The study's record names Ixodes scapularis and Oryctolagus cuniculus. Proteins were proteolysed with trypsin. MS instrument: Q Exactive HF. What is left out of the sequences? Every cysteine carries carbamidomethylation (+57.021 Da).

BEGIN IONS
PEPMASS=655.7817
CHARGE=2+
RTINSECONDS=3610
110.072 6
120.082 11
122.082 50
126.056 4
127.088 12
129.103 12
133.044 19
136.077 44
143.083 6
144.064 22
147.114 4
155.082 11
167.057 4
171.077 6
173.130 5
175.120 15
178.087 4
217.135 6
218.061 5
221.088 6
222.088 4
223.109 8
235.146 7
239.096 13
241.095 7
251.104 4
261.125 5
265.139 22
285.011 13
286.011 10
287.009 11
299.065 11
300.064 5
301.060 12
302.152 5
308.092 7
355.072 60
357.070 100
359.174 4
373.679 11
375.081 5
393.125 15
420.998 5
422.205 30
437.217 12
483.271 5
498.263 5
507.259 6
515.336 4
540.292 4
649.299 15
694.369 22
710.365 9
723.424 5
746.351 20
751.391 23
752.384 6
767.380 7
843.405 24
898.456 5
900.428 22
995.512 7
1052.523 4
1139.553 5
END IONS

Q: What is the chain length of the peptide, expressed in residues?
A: 11 residues.

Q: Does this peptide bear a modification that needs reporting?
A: The answer is no.

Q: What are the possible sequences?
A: YSCGPPPDFDR (0.99)

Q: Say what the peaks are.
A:
imm Y 136.077
y7 2+ 422.205
y7 843.405
y8 900.428
y6 746.351
imm C(cam) 133.044
y5 649.299
b3-H2O 393.125
y1 175.120
y3 437.217
y6 2+ 373.679
imm F 120.082
a2 223.109
b2 251.104

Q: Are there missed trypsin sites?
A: The peptide contains none.

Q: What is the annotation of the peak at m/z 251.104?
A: The peak at m/z 251.104 comes from b2, that is, the first 2 residues (YS), charge 1+.